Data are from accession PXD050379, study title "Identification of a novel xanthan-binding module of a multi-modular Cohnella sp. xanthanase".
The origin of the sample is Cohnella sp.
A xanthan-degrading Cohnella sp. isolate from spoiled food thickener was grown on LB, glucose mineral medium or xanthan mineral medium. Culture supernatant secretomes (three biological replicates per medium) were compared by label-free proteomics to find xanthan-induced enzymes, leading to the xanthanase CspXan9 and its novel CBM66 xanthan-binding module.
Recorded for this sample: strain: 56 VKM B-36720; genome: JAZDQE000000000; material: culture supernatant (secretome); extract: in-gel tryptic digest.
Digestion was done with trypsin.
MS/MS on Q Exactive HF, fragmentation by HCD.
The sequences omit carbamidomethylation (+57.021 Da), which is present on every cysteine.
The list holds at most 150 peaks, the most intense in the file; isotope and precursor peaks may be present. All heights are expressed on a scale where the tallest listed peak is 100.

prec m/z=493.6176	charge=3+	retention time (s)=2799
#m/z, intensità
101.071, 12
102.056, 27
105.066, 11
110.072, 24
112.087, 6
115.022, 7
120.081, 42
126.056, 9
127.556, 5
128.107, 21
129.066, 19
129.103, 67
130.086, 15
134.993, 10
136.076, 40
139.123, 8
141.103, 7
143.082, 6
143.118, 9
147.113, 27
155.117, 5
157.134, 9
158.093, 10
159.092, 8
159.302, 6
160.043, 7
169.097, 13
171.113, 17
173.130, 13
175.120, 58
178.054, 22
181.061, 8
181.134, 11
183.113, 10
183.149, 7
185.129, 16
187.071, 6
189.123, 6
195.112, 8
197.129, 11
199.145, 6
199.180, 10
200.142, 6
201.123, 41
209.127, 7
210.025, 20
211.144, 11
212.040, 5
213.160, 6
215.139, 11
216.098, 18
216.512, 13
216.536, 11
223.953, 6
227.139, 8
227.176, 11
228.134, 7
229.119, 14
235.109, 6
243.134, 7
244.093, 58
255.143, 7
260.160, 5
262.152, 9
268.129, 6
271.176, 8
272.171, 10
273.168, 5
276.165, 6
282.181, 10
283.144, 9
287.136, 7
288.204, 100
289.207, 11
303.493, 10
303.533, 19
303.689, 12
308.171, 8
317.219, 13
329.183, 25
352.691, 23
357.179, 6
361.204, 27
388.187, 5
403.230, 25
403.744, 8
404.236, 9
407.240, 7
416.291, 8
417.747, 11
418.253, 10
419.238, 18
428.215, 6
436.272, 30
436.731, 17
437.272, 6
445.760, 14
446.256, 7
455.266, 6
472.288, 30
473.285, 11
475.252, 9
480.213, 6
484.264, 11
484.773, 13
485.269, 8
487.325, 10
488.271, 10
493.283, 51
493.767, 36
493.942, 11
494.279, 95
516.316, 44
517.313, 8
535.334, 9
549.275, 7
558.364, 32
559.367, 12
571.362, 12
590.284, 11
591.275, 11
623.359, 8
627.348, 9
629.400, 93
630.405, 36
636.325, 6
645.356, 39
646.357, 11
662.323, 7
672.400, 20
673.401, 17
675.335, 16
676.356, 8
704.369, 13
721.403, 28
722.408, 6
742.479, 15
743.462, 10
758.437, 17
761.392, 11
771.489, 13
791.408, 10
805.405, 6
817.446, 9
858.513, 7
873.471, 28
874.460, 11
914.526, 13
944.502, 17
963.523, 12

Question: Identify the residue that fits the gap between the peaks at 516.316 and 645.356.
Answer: Subtraction gives 129.040, which matches the residue mass of glutamate (E) (129.043).

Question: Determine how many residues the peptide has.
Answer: 13 residues long.

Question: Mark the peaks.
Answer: y(1) +R = 175.120 | y(2) +L = 288.204 | y(3) +D = 403.230 | y(4) +L = 516.316 | y(5) +E = 645.356 | y(6) +L = 758.437 | y(7) +D = 873.471 | y(8) +A = 944.502 | b(4) = 436.272 | b(5) +V = 535.334 | b(6)²⁺ +A = 303.689 | b(7) +D = 721.403 | b(7)²⁺ = 361.204 | b(8)²⁺ +L = 417.747 | b(9) +E = 963.523 | y(1)-NH3 = 158.093 | y(2)-NH3 = 271.176 | y(5)-H2O = 627.348 | b(3)-NH3 = 282.181 | b(3)-H2O²⁺ = 141.103 | b(4)-NH3 = 419.238 | b(7)-NH3 = 704.369 | b(7)-NH3²⁺ = 352.691 | b(8)-NH3 = 817.446 | internal LGH = 308.171 | internal LGHV = 407.240 | E immonium = 102.056 | H immonium = 110.072 | R-NH3 immonium = 112.087 | y(2) M+1 = 289.207 | y(3) M+1 = 404.236 | b(8)²⁺ M+1 = 418.253 | b(4) M+1 = 437.272 | y(5) M+1 = 646.357 | b(7) M+1 = 722.408

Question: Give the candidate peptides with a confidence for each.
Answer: KLGHVADLELDLR (0.99)

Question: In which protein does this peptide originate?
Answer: YlmC/YmxH family sporulation protein (KB449_16340, A0ABT6TI89, Cohnella hashimotonis), residues 19 to 31.

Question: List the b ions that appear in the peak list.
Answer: b4, b5, b6, b7, b8 and b9.

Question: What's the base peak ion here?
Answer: m/z 288.204 is assigned as y(2), that is, the last 2 residues (LR), charge 1+.